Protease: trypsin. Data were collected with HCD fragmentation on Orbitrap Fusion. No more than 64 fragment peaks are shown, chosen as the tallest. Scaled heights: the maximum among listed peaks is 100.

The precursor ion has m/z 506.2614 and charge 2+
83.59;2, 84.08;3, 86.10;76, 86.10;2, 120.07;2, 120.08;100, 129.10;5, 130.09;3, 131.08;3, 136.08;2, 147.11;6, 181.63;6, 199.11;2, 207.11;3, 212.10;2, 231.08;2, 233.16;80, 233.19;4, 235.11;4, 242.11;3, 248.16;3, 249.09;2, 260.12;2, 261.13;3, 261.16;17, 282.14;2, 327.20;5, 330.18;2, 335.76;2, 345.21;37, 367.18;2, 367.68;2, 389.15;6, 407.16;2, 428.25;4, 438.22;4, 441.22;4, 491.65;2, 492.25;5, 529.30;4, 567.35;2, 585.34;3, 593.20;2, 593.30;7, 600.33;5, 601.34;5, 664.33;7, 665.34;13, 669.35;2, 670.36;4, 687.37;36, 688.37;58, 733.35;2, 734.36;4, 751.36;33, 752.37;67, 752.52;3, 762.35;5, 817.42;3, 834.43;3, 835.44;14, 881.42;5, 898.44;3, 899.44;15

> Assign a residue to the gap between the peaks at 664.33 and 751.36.
Delta = 87.03; match: serine (S) (residue mass 87.03).

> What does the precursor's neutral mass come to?
The neutral mass is 1010.508 Da, from (m/z − 1.00728) × 2.

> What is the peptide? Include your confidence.
  LFSATM[+15.9949]PTK 0.99

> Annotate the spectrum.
{"147.11": "y1", "248.16": "y2", "345.21": "y3", "492.25": "y4", "593.30": "y5", "664.33": "y6", "751.36": "y7", "898.44": "y8", "261.16": "b2", "129.10": "y1-18", "130.09": "y1-17", "327.20": "y3-18", "428.25": "y4-64", "529.30": "y5-64", "600.33": "y6-64", "687.37": "y7-64", "733.35": "y7-18", "367.18": "y7-18^2", "834.43": "y8-64", "330.18": "b3-18", "233.16": "a2", "199.11": "int PT", "207.11": "int FS-28", "231.08": "int TM[+15.9949]-18", "235.11": "int FS", "242.11": "int SAT-18", "249.09": "int TM[+15.9949]", "260.12": "int SAT", "407.16": "int SATM[+15.9949]", "84.08": "imm K-17", "86.10": "imm L/I", "120.08": "imm F"}